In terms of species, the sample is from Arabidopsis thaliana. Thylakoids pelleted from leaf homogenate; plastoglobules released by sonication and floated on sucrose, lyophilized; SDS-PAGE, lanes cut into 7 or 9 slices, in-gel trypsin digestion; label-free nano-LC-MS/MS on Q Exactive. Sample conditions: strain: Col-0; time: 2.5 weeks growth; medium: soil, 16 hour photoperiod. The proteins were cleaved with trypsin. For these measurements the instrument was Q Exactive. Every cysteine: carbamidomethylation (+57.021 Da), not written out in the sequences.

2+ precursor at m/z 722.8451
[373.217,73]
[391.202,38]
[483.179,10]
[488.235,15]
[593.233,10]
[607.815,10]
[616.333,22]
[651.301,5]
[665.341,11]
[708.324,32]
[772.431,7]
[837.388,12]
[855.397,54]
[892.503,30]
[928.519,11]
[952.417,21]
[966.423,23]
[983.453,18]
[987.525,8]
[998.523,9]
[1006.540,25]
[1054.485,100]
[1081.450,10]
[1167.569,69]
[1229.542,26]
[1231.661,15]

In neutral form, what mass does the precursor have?
The neutral mass is 1443.676 Da, from (m/z − 1.00728) × 2.

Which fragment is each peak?
y9+ 1054.485 | y10+ 1167.569 | y7+ 855.397 | b3+ 391.202 | y6+ 708.324 | y8-NH3+ 966.423 | y8+ 983.453 | y4+ 488.235 | y7-H2O+ 837.388 | y5+ 651.301

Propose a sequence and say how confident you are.
NYLAQFGYDPEK
Probability: 99%

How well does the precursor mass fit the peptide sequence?
From the calculated m/z, 722.8408, an error of +6.0 ppm follows.

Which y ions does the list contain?
y4, y5, y6, y7, y8, y9 and y10.